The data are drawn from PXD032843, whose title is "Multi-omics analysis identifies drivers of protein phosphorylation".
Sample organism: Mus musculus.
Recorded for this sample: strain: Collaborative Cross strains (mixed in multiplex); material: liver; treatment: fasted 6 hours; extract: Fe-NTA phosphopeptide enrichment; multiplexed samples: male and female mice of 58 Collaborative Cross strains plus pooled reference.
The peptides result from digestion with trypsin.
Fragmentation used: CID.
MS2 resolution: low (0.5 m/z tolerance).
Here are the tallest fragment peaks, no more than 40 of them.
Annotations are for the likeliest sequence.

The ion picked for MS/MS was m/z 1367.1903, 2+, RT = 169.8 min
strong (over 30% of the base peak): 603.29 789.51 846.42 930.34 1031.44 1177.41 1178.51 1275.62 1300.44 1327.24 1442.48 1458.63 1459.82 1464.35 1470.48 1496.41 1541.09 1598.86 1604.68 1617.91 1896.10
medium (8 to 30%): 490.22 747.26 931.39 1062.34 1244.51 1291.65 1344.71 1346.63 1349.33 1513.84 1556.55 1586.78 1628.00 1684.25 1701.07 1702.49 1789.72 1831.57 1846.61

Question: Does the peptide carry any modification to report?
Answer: Yes; a TMT 6/10/11-plex tag on the N-terminus, phosphorylation on S11 and a TMT 6/10/11-plex tag on K20.

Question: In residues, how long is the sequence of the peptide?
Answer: 20 residues long.

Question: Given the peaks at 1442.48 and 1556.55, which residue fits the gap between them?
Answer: For a gap of 114.07, the match is asparagine (N), with residue mass 114.04.

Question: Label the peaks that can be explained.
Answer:
y5+	789.51
y7+ +EI	1031.44
y9+ +ED	1275.62
y10+ +S[Phospho]	1442.48
y11+ +N	1556.55
b2+ +[TMT6plex]-FI	490.22
b3+ +I	603.29
b5+ +GS	747.26
b6+ +V	846.42
b8+ +SE	1062.34
b9+ +D	1177.41
b10+ +N	1291.65
b13+ +S[Phospho]ED	1702.49
b14+ +E	1831.57
y10-H3PO4+	1344.71
y14-H3PO4+	1789.72
b13-H3PO4+	1604.68
b15-H3PO4+	1846.61
b11+ or y11-H3PO4+	1458.63
b9+ iso1	1178.51

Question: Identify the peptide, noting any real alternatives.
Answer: [TMT6plex]-FIIGSVSEDNS[Phospho]EDEISNLVK[TMT6plex], probability 99%

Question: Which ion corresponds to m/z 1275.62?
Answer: Ion y9+ is the peak at m/z 1275.62: the last 9 residues (EDEISNLVK), charge 1+.